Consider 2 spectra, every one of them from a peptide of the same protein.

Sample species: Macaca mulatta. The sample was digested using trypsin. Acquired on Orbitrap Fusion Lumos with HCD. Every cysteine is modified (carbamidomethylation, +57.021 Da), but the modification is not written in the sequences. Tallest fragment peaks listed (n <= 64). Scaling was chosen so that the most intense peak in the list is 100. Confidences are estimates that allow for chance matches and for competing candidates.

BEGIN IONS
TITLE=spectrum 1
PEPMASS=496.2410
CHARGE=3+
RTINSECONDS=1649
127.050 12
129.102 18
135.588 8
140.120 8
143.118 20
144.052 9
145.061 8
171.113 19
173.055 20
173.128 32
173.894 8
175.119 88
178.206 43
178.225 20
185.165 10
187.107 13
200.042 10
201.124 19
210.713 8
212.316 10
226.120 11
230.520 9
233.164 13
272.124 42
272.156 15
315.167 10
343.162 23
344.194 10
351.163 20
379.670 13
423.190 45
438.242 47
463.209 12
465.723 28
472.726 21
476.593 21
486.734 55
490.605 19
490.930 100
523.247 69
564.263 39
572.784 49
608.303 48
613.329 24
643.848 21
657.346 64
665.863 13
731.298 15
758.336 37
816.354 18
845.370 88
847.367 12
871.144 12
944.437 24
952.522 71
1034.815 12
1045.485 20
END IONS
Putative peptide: GDVAVTVSGHTCQR
Assignment confidence: 0.99
Fragment ions: y1 (175.119); y3 (463.209); y4 (564.263); y5(2+) (351.163); y6 (758.336); y6(2+) (379.670); y7 (845.370); y7(2+) (423.190); y8 (944.437); y8(2+) (472.726); y9 (1045.485); y9(2+) (523.247); y10(2+) (572.784); y11(2+) (608.303); b2 (173.055); b3 (272.124); b4 (343.162); a2 (145.061); a4 (315.167); int(VA-28) (143.118); int(VA) (171.113); int(VT-28) (173.128); int(VS) (187.107); int(VT) (201.124)

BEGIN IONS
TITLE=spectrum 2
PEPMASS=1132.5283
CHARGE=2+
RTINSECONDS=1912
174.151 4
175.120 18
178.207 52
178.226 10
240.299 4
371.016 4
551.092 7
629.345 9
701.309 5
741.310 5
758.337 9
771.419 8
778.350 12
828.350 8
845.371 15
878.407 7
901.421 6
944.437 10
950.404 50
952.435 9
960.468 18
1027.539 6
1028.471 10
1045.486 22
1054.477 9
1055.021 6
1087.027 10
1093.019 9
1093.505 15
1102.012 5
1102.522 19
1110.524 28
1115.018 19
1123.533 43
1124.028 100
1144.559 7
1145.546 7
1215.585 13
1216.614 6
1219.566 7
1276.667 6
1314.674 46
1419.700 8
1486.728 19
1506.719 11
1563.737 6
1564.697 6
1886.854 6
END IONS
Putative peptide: GTGENYRGDVAVTVSGHTCQR
Assignment confidence: 0.99
Fragment ions: y1 (175.120); y5 (701.309); y6 (758.337); y7 (845.371); y8 (944.437); y9 (1045.486); y10 (1144.559); y11 (1215.585); y12 (1314.674); y14 (1486.728); y17(2+) (960.468); b7 (778.350); b9 (950.404); b12 (1219.566); b14 (1419.700); b15 (1506.719); b16 (1563.737); b18(2+) (901.421); y6-17 (741.310); y7-17 (828.350); y9-17 (1028.471); prec-18(2+) (1123.533); prec-17(2+) (1124.028)

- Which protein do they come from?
  Plasminogen (PLG, A0A5F7ZJ53).

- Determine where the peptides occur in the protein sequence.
  GTGENYRGDVAVTVSGHTCQR (278-298), GDVAVTVSGHTCQR (285-298).

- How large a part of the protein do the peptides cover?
  21 of the 810 residues, or 3%.